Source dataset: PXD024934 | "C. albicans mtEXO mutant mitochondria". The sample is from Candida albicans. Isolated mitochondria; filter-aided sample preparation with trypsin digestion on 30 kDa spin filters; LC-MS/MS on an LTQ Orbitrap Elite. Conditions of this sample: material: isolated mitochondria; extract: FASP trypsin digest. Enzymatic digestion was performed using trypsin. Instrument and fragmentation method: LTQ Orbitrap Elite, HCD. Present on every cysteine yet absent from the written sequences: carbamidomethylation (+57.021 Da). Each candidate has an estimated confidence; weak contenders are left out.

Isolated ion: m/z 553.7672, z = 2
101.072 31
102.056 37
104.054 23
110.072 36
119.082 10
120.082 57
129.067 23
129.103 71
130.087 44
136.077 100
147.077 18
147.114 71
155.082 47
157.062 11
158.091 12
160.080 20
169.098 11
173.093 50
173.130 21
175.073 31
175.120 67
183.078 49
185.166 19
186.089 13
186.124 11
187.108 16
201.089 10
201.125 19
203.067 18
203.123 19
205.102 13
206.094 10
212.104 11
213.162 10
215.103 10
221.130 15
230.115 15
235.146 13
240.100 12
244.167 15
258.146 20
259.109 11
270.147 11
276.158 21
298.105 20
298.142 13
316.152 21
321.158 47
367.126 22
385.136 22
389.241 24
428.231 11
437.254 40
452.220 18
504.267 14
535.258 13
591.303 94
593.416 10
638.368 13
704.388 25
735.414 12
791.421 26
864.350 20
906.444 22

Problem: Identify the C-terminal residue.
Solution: Lysine, i.e. K.

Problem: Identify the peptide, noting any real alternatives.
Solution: EADSISDLEK
Probability correct: 99%

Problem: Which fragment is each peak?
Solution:
102.06 a1
129.10 y1-H2O
130.09 y1-NH3
147.11 y1
173.09 a2
183.08 b2-H2O
201.09 b2
258.15 y2-H2O
276.16 y2
298.11 b3-H2O
298.14 int. DSI-H2O
316.15 int. DSI
385.14 b4-H2O
389.24 y3
504.27 y4
591.30 y5
704.39 y6
791.42 y7
906.44 y8

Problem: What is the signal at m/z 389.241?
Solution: Assignment for m/z 389.241: y3, i.e. the last 3 residues (LEK), charge 1+.

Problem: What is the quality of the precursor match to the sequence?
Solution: Theoretical m/z = 553.7642, thus error = +5.4 ppm.

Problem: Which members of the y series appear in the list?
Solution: y1, y2, y3, y4, y5, y6, y7 and y8.